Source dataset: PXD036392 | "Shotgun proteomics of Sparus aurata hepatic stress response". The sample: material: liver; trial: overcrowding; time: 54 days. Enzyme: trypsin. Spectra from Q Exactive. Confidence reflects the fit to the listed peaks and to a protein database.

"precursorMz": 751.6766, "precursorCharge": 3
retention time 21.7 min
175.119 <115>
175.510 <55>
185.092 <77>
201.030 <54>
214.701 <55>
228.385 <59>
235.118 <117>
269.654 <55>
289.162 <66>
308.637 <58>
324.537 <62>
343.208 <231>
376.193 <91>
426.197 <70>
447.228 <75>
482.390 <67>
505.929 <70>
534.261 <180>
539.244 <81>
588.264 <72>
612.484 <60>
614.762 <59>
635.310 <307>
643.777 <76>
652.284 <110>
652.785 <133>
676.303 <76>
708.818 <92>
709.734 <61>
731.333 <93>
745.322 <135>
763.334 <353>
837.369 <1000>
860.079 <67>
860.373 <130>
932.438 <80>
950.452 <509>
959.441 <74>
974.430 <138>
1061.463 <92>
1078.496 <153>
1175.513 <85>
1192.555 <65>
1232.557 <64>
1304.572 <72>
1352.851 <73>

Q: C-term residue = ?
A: Arginine (R)

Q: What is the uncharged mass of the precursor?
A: The value is 2252.008 Da, the product of (m/z − 1.00728) and 3.

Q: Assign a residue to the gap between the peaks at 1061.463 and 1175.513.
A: The interval measures 114.050 and matches asparagine (N), residue mass 114.043.

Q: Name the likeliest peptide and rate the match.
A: HPPTQDSPNSNQLSDTSASNR
Certainty: high

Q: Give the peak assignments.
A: 175.119 = y1, 185.092 = int. SP, 235.118 = b2, 289.162 = y2, 376.193 = y3, 447.228 = y4, 534.261 = y5, 539.244 = int. PPTQD, 635.310 = y6, 643.777 = b12-NH3^2, 652.284 = b12^2, 652.785 = b12^2 iso1, 676.303 = b6, 745.322 = b7-H2O, 763.334 = b7, 837.369 = y8, 932.438 = y9-H2O, 950.452 = y9, 974.430 = b9, 1061.463 = b10, 1175.513 = b11, 1192.555 = y11